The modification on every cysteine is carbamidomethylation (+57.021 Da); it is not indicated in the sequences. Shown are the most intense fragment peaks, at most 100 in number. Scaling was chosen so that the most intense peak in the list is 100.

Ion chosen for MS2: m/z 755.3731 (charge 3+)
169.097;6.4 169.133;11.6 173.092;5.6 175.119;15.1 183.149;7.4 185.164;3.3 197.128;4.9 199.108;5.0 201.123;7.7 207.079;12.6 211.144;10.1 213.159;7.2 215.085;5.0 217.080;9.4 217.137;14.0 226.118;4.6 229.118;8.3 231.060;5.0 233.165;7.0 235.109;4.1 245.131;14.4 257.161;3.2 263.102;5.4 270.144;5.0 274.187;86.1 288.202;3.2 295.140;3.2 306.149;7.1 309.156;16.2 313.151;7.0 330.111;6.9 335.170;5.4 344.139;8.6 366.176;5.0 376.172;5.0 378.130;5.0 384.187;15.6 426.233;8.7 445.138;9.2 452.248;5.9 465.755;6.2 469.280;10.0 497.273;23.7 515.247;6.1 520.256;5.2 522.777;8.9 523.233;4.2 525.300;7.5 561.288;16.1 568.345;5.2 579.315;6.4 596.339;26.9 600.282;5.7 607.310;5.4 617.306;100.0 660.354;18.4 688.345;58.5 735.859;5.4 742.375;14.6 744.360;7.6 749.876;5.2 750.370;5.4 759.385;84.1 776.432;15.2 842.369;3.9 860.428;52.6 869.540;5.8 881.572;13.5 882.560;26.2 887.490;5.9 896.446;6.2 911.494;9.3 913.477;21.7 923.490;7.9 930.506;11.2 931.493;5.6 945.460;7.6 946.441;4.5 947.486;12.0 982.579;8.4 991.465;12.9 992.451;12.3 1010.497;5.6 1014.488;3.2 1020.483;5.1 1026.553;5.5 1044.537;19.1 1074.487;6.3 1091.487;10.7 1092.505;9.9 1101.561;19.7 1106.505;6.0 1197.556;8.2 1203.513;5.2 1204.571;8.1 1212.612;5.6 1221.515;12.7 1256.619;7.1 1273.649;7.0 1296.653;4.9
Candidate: APTNIVYK[Carbamyl]IDDMTAAPMDVR
Confidence: 99%
Alternative assignments: none in contention
Formula: C97H158N26O32S2
Matched intensity: 60%
Backbone bonds with an ion: 16 of 19
Protein match: Replication protein A 32 kDa subunit (RPA2, P15927)
Location: 86-105
Taxon: Homo sapiens
What each peak is:
175.12 y1+ +R
274.19 y2+ +V
520.26 y4+ +MD
617.31 y5+ +P
309.16 y5++
688.35 y6+ +A
759.39 y7+ +A
860.43 y8+ +T
991.47 y9+ +M
1106.51 y10+ +D
1221.52 y11+ +D
169.10 b2+ +AP
270.14 b3+ +T
384.19 b4+ +N
497.27 b5+ +I
596.34 b6+ +V
930.51 b8+ +YK[Carbamyl]
465.76 b8++
1273.65 b11+ +IDD
257.16 y2-NH3+
600.28 y5-NH3+
1203.51 y11-H2O+
366.18 b4-H2O+
579.32 b6-NH3+
742.38 b7-NH3+
913.48 b8-NH3+
1026.55 b9-NH3+
1256.62 b11-NH3+
744.36 b13-H2O++
469.28 a5+
568.35 a6+
173.09 internal TA
185.16 internal IV-CO
199.11 internal PT
201.12 internal ID-CO
213.16 internal IV
229.12 internal ID
231.06 internal DD
295.14 internal PTN-H2O
313.15 internal PTN
335.17 internal YK[Carbamyl]
426.23 internal PTNI
515.25 internal K[Carbamyl]IDD
525.30 internal PTNIV

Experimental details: The sample analysed here came from Homo sapiens. The peptides come from proteins digested with trypsin. Fragmentation: HCD.